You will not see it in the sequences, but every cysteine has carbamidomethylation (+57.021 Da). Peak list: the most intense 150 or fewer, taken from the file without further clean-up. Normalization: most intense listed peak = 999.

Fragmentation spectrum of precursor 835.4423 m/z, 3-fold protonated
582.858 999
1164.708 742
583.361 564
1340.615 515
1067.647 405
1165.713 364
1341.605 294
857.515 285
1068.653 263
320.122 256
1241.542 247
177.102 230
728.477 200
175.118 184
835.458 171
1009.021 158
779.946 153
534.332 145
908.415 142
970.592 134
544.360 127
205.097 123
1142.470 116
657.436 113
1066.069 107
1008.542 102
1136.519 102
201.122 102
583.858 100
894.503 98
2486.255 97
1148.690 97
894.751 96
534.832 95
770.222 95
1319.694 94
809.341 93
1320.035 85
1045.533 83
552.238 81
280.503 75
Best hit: GFDIDGVEGHDVVPPLEAILQKR
Assignment confidence: 99%
Formula: C112H178N30O35 | Calculated mass: 2503.3071 Da | Backbone bonds with an ion: 12 of 22 | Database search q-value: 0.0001
Peak labels:
- y10 2+, 582.858
- y10, 1164.708
- y10 2+ M+1, 583.361
- b13, 1340.615
- y9, 1067.647
- y10 M+1, 1165.713
- y7, 857.515
- y9 M+1, 1068.653
- b3, 320.122
- b12, 1241.542
- a2, 177.102
- y6, 728.477
- y1, 175.118
- y9 2+, 534.332
- y8, 970.592
- y4, 544.360
- b2, 205.097
- b11, 1142.470
- y5, 657.436
- y10 2+ M+2, 583.858
- y9 2+ M+1, 534.832

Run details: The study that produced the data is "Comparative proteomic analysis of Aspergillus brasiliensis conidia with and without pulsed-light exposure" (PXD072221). Sample: Aspergillus brasiliensis CBS 101740. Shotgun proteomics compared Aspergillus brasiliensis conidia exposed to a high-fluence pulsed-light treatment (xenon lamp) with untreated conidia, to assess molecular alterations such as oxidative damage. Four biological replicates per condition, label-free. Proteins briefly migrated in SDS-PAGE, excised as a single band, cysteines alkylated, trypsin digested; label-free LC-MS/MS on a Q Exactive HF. Recorded for this sample: strain: CBS 101740; material: conidia; treatment: pulsed light; dose: 1.24 J/cm2. Cleaved with trypsin. Instrument for these spectra: Q Exactive HF.